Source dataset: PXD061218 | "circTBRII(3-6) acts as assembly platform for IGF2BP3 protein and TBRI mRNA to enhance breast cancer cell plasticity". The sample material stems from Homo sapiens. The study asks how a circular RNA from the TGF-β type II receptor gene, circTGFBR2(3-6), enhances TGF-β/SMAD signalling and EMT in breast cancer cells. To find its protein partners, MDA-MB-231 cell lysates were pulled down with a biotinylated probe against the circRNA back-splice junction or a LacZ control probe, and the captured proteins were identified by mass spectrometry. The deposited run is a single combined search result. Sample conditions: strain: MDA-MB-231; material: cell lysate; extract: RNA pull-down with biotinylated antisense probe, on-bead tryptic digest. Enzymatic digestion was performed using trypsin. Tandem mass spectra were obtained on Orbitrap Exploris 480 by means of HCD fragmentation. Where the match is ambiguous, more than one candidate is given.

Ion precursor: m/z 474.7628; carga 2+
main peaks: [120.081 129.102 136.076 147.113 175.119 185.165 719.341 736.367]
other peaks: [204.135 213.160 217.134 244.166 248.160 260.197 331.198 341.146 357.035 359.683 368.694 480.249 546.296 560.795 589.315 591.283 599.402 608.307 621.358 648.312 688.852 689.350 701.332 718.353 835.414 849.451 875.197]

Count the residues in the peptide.
8 amino acid residues.

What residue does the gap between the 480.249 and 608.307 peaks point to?
A residue mass of 128.059, that of glutamine (Q), matches the observed gap of 128.058.

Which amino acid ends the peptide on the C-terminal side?
K, that is, lysine.

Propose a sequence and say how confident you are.
VLQQTMTK
Estimated confidence: near certain

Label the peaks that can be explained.
129.102,y1-H2O
147.113,y1
185.165,a2
213.160,b2
248.160,y2
359.683,y6-H2O++
480.249,y4
591.283,y5-NH3
608.307,y5
718.353,y6-H2O
719.341,y6-NH3
736.367,y6
849.451,y7

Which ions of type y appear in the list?
y1, y2, y4, y5, y6 and y7.

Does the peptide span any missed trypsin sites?
Missed cleavages: none.

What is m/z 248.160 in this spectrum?
The ion y2 gives the peak at m/z 248.160; it corresponds to the last 2 residues (TK), charge 1+.